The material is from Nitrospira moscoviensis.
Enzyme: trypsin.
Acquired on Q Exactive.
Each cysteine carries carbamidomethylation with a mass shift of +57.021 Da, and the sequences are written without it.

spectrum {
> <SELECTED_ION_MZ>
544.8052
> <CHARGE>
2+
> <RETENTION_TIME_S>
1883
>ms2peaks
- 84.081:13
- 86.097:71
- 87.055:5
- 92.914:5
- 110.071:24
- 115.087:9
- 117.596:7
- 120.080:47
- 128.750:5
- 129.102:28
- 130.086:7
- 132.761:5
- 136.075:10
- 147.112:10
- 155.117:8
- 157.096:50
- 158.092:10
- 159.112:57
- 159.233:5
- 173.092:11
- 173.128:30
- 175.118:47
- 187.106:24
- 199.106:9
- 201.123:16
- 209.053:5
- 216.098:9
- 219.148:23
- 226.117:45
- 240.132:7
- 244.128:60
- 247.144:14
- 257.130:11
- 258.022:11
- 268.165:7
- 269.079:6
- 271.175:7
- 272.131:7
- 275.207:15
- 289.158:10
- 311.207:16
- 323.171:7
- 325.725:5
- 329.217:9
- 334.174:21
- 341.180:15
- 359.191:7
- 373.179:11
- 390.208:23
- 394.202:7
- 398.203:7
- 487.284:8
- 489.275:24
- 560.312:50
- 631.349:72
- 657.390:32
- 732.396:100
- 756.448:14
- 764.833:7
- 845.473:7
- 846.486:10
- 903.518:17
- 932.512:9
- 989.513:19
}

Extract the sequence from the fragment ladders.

The uncharged mass of the precursor at m/z 544.8052 (2+) is 1087.596 Da.

Stepping through the y ions from the C-terminus, beginning from water plus a proton (19.018):
y1 175.118: +156.100 = R
y2 289.158: +114.040 = N
y3 390.208: +101.050 = T
y4 489.275: +99.067 = V
y5 560.312: +71.037 = A
y6 631.349: +71.037 = A
y7 732.396: +101.047 = T
y8 845.473: +113.077 = L/I
y9 932.512: +87.039 = S
Intact peptide (MH+) less the final y ion: 156.09 = a gap that could be R, or G + V

In the b series, reading runs from the N-terminus and begins at a proton (1.007):
b(n) 157.096: +156.089 = a gap that could be R, or G + V
b(n) 244.128: +87.032 = S

Reading, N- to C-terminus: <156.089>SLTAAVTNR (unresolved stretches are given as masses). L is written for L/I.

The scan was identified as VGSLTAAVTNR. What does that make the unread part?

VG accounts for the 156.089 gap (calc. 156.090).
Total: 1087.599 Da calculated, 1087.596 Da from the precursor.

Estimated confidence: almost certain
Peaks accounted for: 86.097 = imm L/I; 87.055 = imm N; 129.102 = a2+; 157.096 = b2+; 158.092 = y1-NH3+; 173.092 = int TA; 173.128 = int SL-CO; 175.118 = y1+; 201.123 = int SL; 216.098 = int TN; 226.117 = b3-H2O+; 244.128 = b3+; 272.131 = y2-NH3+; 289.158 = y2+; 359.191 = int GSLT; 373.179 = y3-NH3+; 390.208 = y3+; 489.275 = y4+; 560.312 = y5+; 631.349 = y6+; 732.396 = y7+; 845.473 = y8+; 932.512 = y9+